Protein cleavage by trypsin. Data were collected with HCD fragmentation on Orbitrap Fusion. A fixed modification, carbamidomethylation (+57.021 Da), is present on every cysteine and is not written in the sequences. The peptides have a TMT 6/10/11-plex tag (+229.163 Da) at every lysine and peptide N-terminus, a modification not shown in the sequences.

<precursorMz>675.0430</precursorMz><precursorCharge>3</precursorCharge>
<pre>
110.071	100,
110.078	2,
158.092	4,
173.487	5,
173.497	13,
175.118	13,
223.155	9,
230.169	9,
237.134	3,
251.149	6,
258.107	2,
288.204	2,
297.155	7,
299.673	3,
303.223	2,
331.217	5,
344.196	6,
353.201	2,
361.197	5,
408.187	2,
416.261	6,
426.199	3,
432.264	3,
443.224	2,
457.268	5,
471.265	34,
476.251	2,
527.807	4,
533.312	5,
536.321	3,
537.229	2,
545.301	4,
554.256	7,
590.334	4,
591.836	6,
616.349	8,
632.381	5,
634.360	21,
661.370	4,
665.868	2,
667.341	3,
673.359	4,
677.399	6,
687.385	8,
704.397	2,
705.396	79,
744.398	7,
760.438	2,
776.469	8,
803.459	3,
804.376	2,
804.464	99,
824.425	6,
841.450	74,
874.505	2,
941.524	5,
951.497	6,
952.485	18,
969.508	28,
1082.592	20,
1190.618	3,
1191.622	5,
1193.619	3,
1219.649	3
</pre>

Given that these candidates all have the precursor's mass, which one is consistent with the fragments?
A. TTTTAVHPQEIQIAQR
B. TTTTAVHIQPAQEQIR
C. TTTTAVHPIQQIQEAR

The peptide is TTTTAVHIQPAQEQIR (B).

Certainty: very strong, 99%
Assigned peaks: 110.071 is imm. H, 804.464 is b6, 705.396 is b5, 841.450 is y7, 471.265 is b7^2+, 969.508 is y8, 634.360 is b4, 1082.592 is y9, 952.485 is y8-17, 175.118 is y1, 230.169 is tag ion, 223.155 is internal-HI-28, 776.469 is a6, 687.385 is b5-18, 616.349 is b4-18, 554.256 is internal-PAQEQ, 744.398 is y6, 297.155 is internal-QPA, 591.836 is b9^2+, 251.149 is internal-HI, 677.399 is a5, 416.261 is y3, 824.425 is y7-17, 951.497 is y8-18, 331.217 is b1, 533.312 is b3, 941.524 is b7, 527.807 is b8^2+, 158.092 is y1-17, 673.359 is y5, 545.301 is y4, 237.134 is internal-VH, 432.264 is b2, 1219.649 is y10, 426.199 is internal-PAQE, 667.341 is internal-PAQEQI, 288.204 is y2, 258.107 is internal-QE, 303.223 is a1, 476.251 is y8-18^2+